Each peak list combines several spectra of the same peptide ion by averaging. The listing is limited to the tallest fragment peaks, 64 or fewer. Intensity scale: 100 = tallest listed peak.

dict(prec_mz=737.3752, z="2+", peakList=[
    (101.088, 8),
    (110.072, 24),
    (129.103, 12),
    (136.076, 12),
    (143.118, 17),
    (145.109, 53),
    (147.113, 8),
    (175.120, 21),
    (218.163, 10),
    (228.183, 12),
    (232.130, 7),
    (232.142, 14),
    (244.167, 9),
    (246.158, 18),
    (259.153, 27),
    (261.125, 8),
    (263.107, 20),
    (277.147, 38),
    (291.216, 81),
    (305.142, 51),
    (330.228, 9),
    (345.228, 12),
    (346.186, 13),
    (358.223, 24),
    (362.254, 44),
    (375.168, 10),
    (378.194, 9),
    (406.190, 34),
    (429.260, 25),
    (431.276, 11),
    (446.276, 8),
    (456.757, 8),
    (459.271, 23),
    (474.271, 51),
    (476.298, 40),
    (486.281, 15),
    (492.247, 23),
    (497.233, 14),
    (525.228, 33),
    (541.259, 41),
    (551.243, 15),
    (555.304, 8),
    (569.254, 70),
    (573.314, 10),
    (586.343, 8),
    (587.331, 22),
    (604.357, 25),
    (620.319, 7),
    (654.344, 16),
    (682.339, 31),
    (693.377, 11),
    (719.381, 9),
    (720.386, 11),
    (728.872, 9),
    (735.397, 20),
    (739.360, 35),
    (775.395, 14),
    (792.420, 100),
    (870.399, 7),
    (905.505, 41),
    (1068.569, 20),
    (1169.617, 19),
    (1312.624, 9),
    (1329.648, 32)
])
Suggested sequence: [iTRAQ4plex]-C[Carbamidomethyl]TYIGMQNAK[iTRAQ4plex]
Match confidence: 99%
Could also be: none in contention
Molecular formula: C57[13C]6H104N16[15N]2O18S2
Explained intensity: 62%
Cleavages seen: 9 of 9
Residues whose order the peaks leave open: none
Peaks accounted for:
136.076 immonium Y
145.109 whole tag
277.147 a1
291.216 y1
305.142 b1
345.228 y2-NH3
362.254 y2
378.194 a2
406.190 b2
459.271 y3-NH3
476.298 y3
541.259 a3
551.243 b3-H2O
569.254 b3
586.343 y4-H2O
587.331 y4-NH3
604.357 y4
654.344 a4
682.339 b4
728.872 precursor-NH3^2
735.397 y5
739.360 b5
775.395 y6-NH3
792.420 y6
870.399 b6
905.505 y7
1068.569 y8
1169.617 y9

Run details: Organism of origin: Plasmodium falciparum. Peptides were fragmented with HCD.